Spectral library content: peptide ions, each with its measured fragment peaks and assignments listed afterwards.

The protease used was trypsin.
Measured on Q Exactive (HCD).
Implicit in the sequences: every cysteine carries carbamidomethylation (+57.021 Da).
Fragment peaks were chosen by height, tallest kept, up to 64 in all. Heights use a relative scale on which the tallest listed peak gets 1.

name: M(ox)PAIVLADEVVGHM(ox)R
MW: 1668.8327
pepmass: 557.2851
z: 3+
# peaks
(120.08) 0.367
(129.10) 0.220
(141.10) 0.104
(147.11) 0.135
(157.13) 0.172
(169.10) 0.313
(175.12) 0.194 y1
(181.10) 0.454 b2-64
(185.13) 0.244
(185.16) 0.378
(187.07) 0.117
(201.12) 0.131
(213.16) 0.317
(217.10) 0.119 a2
(224.10) 0.150
(245.08) 0.260
(245.10) 0.525 b2
(252.13) 0.182 b3-64
(258.16) 0.151 y2-64
(258.62) 0.154 y4^2
(276.16) 0.111 y5-64^2
(282.18) 0.285 int. PAI
(284.20) 0.155 int. AIV
(292.17) 0.367
(300.16) 0.123 int. LAD
(308.15) 0.263 y5^2
(316.11) 0.121 int. ADE
(316.13) 0.282 b3
(322.15) 0.130 y2
(381.25) 0.188 int. PAIV
(395.21) 0.137 y3-64
(429.22) 0.217 b4
(442.19) 0.114
(452.24) 0.984 y4-64
(459.21) 0.149 y3
(464.29) 0.121 b5-64
(515.24) 0.123 y9^2
(516.23) 0.979 y4
(528.29) 0.308 b5
(531.27) 0.134
(539.79) 0.107 y10-64^2
(551.30) 1.000 y5-64
(571.78) 0.192 y10^2
(577.37) 0.113 b6-64
(596.79) 0.141
(598.39) 0.112
(615.30) 0.711 y5
(621.32) 0.109 y11^2
(641.37) 0.172 b6
(648.41) 0.111 b7-64
(650.37) 0.234 y6-64
(714.37) 0.236 y6
(763.43) 0.185 b8-64
(779.41) 0.144 y7-64
(827.43) 0.158 b8
(843.41) 0.111 y7
(892.48) 0.210 b9-64
(894.44) 0.231 y8-64
(956.47) 0.179 b9
(958.44) 0.168 y8
(965.48) 0.308 y9-64
(1029.48) 0.251 y9
(1078.56) 0.162 y10-64
(1142.56) 0.121 y10
ID confidence: 99%

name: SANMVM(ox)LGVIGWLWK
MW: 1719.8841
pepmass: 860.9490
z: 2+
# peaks
(120.08) 0.386
(129.10) 0.323 y1-18
(130.09) 0.072 y1-17
(131.08) 0.103 a2
(136.08) 0.295
(147.11) 0.322 y1
(159.08) 0.207 b2
(159.09) 0.267 imm. W
(166.09) 0.053
(171.11) 0.068 int. LG
(173.13) 0.208
(175.09) 0.063
(175.12) 0.057
(187.11) 0.056
(187.14) 0.051
(197.13) 0.071
(201.12) 0.182
(209.10) 0.216
(212.10) 0.049
(215.14) 0.058
(218.10) 0.065 int. NM-28
(228.13) 0.063
(229.12) 0.070
(242.15) 0.072
(246.09) 0.173 int. NM
(247.11) 0.075 int. VM(ox)
(258.11) 0.057
(270.18) 0.059 int. LGV
(273.12) 1.000 b3
(300.17) 0.060 int. WL
(316.11) 0.059
(317.13) 0.053 int. ANM
(328.16) 0.272
(333.19) 0.449 y2
(345.16) 0.082 int. NMV
(357.19) 0.100 int. IGW
(384.23) 0.050
(386.15) 0.062 b4-18
(404.16) 0.307 b4
(415.18) 0.062
(419.19) 0.062
(446.28) 0.396 y3
(458.21) 0.067
(497.31) 0.101
(503.23) 0.099 b5
(513.28) 0.051
(515.28) 0.053
(561.31) 0.171
(564.25) 0.095
(606.33) 0.065
(626.36) 0.073
(632.36) 0.094 y4
(689.38) 0.384 y5
(802.46) 0.331 y6
(877.43) 0.178
(885.05) 0.051
(901.52) 0.070 y7
(958.55) 0.408 y8
(1071.64) 0.152 y9
(1087.81) 0.066
(1154.67) 0.299 y10-64
(1218.67) 0.373 y10
(1253.73) 0.070 y11-64
(1317.74) 0.082 y11
ID confidence: 99%